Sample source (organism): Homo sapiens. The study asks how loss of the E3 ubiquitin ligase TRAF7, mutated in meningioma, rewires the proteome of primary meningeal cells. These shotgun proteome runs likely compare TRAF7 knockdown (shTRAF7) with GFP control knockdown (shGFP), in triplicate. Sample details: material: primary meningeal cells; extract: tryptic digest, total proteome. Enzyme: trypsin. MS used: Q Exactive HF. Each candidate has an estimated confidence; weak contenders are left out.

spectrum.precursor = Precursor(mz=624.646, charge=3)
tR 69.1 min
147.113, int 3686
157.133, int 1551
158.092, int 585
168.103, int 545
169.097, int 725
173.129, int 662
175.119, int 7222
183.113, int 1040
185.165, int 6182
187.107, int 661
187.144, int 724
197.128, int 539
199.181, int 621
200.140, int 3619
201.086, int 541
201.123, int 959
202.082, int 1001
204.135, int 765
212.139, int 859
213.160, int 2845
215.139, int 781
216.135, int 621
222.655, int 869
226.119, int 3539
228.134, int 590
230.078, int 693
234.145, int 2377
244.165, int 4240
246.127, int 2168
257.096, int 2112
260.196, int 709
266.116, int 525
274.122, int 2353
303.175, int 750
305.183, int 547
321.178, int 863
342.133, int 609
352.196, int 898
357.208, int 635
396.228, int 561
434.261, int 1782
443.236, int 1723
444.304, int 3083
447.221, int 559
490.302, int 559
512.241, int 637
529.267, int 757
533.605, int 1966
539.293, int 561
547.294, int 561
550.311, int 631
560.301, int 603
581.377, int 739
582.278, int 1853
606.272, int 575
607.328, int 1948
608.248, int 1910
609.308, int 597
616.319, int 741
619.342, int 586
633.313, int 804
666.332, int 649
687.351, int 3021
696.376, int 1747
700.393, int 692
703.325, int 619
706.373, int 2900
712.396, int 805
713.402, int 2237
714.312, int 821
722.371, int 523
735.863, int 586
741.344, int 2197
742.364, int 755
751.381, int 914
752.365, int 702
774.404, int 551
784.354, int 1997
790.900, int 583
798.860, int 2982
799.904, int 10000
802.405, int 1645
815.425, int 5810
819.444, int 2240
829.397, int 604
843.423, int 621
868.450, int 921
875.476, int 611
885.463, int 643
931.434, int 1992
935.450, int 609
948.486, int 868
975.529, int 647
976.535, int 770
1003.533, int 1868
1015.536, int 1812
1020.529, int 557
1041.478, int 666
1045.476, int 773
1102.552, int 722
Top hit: LC(+57.02)PQC(+57.02)NTITAPGDLRR (very strong)
Mods: carbamidomethylation on C2 and carbamidomethylation on C5 | Molecular formula: C76H130N26O25S2 | Monoisotopic mass: 1870.9142 Da | Matched intensity: 30% | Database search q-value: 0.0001 | Protein match: E3 ubiquitin-protein ligase RNF220 (RNF220, Q5VTB9) | Position in protein: 548-563 | Organism: Homo sapiens | Measured neutral mass: 1870.916 Da | Order not shown by the fragments: L1-C2, T7-A10, P11-D13, L14-R15
Assignments:
| m/z | ion |
|---|---|
| 158.092 | y1-NH3 |
| 175.119 | y1 |
| 222.655 | y3++ |
| 226.119 | internal APG |
| 246.127 | a2 |
| 274.122 | b2 |
| 357.208 | y6++ |
| 444.304 | y3 |
| 533.605 | y14+++ |
| 539.293 | internal PGDLR |
| 550.311 | y10++ |
| 607.328 | y11++ |
| 687.351 | y12++ |
| 696.376 | y6-NH3 |
| 713.402 | y6 |
| 751.381 | y13++ |
| 790.900 | y14-H2O++ |
| 799.904 | y14++ |